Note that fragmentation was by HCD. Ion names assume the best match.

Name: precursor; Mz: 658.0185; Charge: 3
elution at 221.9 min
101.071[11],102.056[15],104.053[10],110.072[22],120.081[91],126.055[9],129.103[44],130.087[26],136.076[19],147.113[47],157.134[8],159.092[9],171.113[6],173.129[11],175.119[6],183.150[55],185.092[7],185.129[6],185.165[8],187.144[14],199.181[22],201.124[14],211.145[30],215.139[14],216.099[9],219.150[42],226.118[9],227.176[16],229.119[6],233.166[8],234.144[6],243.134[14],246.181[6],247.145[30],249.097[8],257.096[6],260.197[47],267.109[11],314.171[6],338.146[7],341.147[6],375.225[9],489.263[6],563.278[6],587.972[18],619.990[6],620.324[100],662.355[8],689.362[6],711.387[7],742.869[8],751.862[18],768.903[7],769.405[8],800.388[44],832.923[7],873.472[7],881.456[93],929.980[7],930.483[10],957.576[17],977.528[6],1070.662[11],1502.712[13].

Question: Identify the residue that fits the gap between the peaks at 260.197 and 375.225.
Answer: They sit 115.028 apart, and that matches asparagine (N) with deamidation (residue mass 115.027).

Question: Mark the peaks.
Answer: 147.113 (y1+ +K), 260.197 (y2+ +L), 375.225 (y3+ +N(deam)), 711.387 (y12++), 768.903 (y13++ +D), 832.923 (y14++ +Q), 881.456 (y15++ +P), 587.972 (y15+++), 929.980 (y16++ +P), 620.324 (y16+++), 211.145 (b2+ +LP), 129.103 (y1-H2O+), 130.087 (y1-NH3+), 183.150 (a2+), 341.147 (int(PQD)), 101.071 (imm Q), 120.081 (imm F), 769.405 (y13++ isotope), 930.483 (y16++ isotope)

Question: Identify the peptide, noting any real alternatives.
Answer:
- LPPQDFLDRLSSLDN(deam)LK (0.99)